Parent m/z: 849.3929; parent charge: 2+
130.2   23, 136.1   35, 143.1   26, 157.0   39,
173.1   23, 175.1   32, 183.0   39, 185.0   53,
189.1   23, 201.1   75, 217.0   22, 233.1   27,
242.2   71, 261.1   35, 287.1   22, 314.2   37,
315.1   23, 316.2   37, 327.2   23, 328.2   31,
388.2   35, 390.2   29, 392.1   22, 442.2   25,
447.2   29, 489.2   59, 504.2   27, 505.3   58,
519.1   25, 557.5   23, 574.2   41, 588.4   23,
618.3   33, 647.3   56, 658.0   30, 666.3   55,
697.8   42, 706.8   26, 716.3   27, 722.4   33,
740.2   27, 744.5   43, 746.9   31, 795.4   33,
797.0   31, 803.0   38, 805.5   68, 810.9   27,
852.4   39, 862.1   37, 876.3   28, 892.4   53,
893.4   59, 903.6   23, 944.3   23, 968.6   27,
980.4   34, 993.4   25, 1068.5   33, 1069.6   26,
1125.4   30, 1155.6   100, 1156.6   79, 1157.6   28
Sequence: EAIMEMTPEYDLQK, near certain
Elemental formula: C73H116N16O26S2
Calculated monoisotopic mass: 1696.7688 Da
Precursor error: +1.4 ppm
Bonds covered: 8 of 13
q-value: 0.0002
Source protein: FeMo cofactor biosynthesis protein NifB (Tery_4133, Q10X83)
Organism: Trichodesmium erythraeum
Labelled peaks: b2 = 201.1, y5 = 666.3, y7 = 892.4, b5 = 574.2, b2-H2O = 183.0, b3 = 314.2, imm Y = 136.1, y3 = 388.2, y6 = 795.4, y8 = 993.4, a2 = 173.1

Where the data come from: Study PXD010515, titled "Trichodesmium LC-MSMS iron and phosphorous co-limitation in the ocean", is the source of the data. The specimen is from Trichodesmium erythraeum IMS101. Experimental condition: strain: IMS101. Enzyme used for proteolysis: trypsin. These spectra were measured on Orbitrap Fusion. Fragment m/z values are accurate only to about 0.5.